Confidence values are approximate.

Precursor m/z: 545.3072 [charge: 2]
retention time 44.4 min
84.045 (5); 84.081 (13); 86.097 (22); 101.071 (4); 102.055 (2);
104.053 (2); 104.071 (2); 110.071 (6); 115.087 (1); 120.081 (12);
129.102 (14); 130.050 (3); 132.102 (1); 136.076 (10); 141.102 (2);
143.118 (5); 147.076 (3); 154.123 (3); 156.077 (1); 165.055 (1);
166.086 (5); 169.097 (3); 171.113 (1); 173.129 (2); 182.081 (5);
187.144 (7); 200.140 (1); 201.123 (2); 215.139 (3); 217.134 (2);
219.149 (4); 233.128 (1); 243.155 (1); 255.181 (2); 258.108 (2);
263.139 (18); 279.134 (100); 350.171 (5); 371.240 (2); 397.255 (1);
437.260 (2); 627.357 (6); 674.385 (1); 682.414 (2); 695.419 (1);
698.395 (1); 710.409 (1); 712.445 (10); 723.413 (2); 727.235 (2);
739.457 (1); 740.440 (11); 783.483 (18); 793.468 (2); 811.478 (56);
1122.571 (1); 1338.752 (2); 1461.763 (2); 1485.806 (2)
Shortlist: {"TLRQQLAPY": "99%"}
PTMs: none | Mass error: +1.8 ppm | Explained intensity: 68% | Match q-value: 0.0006 | Source protein: Apolipoprotein A-I (APOA1, P15497) | Residues: 181-189 | Neutral mass: 1088.600 Da | Order not fixed by the main ion series: T1-L2
Peak identities:
84.045 (5) = immonium Q-NH3; 84.081 (13) = none; 86.097 (22) = immonium L/I; 101.071 (4) = immonium Q; 102.055 (2) = none;
104.053 (2) = none; 104.071 (2) = none; 110.071 (6) = none; 115.087 (1) = none; 120.081 (12) = none;
129.102 (14) = none; 130.050 (3) = none; 132.102 (1) = none; 136.076 (10) = immonium Y; 141.102 (2) = int(AP-CO);
143.118 (5) = none; 147.076 (3) = none; 154.123 (3) = none; 156.077 (1) = none; 165.055 (1) = none;
166.086 (5) = none; 169.097 (3) = int(AP); 171.113 (1) = none; 173.129 (2) = none; 182.081 (5) = y1;
187.144 (7) = a2; 200.140 (1) = none; 201.123 (2) = none; 215.139 (3) = b2; 217.134 (2) = none;
219.149 (4) = none; 233.128 (1) = none; 243.155 (1) = none; 255.181 (2) = none; 258.108 (2) = none;
263.139 (18) = none; 279.134 (100) = y2; 350.171 (5) = y3; 371.240 (2) = b3; 397.255 (1) = none;
437.260 (2) = none; 627.357 (6) = b5; 674.385 (1) = none; 682.414 (2) = none; 695.419 (1) = none;
698.395 (1) = none; 710.409 (1) = none; 712.445 (10) = a6; 723.413 (2) = b6-NH3; 727.235 (2) = none;
739.457 (1) = none; 740.440 (11) = b6; 783.483 (18) = a7; 793.468 (2) = b7-H2O; 811.478 (56) = b7;
1122.571 (1) = none; 1338.752 (2) = none; 1461.763 (2) = none; 1485.806 (2) = none

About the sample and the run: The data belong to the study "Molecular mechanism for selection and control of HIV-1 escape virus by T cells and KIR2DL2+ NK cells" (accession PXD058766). Organisms in this study: Homo sapiens and Human immunodeficiency virus 1. Experimental condition: strain: CD4.221-C*12:02; material: B lymphoblastoid cells; treatment: HIV-1 NL4-3 PolV472A infection; genotype: virus Pol V472A mutant; time: 3 days post infection; extract: HLA class I peptides (W6/32 immunoprecipitation); fraction: odd fraction pool. Protease digestion: not performed. Spectra were acquired on Q Exactive HF.